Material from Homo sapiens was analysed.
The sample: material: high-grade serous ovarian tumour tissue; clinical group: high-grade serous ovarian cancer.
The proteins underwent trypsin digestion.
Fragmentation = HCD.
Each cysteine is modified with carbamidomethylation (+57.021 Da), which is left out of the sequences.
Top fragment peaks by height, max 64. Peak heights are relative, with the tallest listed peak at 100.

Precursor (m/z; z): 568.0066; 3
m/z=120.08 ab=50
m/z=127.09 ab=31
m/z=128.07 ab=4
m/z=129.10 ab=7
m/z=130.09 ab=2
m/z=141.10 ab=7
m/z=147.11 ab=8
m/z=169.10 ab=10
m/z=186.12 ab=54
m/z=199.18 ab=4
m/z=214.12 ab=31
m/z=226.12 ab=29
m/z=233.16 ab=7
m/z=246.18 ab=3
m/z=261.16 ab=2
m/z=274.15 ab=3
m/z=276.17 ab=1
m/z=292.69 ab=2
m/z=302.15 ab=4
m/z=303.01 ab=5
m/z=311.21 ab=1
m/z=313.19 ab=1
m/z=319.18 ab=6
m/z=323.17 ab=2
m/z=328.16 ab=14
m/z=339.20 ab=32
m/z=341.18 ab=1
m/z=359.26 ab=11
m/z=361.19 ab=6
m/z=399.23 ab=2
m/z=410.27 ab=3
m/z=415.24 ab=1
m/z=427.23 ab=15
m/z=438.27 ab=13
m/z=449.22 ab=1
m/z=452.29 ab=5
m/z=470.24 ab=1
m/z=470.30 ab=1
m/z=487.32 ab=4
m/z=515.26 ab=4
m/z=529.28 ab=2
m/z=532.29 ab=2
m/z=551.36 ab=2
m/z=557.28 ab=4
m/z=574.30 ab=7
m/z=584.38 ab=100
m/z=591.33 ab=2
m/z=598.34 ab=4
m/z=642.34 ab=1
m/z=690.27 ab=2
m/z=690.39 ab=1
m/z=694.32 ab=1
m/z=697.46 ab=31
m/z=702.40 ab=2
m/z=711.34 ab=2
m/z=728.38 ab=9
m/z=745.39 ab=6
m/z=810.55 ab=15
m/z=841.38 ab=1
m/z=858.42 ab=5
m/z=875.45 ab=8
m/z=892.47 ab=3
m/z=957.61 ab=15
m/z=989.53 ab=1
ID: NVNVFK[Carbamyl]FIIPQIVK
Confidence in the match: firm
Chemical formula: C82H132N20O19
Monoisotopic mass: 1700.9978 Da
Error: +0.1 ppm
Bond coverage: 12 of 13
Protein: L-lactate dehydrogenase B chain (LDHB, P07195)
Protein positions: 114-127
Neutral mass: 1700.998 Da
Stretches of unproven order: N1-V2
Fragment ions: 584.38 -> y5, 186.12 -> a2, 120.08 -> immonium F, 339.20 -> internal IPQ, 697.46 -> y6, 214.12 -> b2, 226.12 -> internal PQ, 427.23 -> b4, 957.61 -> y8, 810.55 -> y7, 328.16 -> b3, 438.27 -> internal PQIV, 359.26 -> y3, 728.38 -> b6-17, 875.45 -> b7-17, 147.11 -> y1, 129.10 -> y1-18, 233.16 -> internal FI-28, 574.30 -> b5, 745.39 -> b6, 361.19 -> internal NVF, 319.18 -> internal FK[Carbamyl], 452.29 -> internal IIPQ, 487.32 -> y4, 557.28 -> b5-17, 246.18 -> y2, 892.47 -> b7, 532.29 -> internal NVFK[Carbamyl], 261.16 -> internal FI, 292.69 -> y5^2, 130.09 -> y1-17, 399.23 -> a4, 313.19 -> internal VNV, 470.30 -> y4-17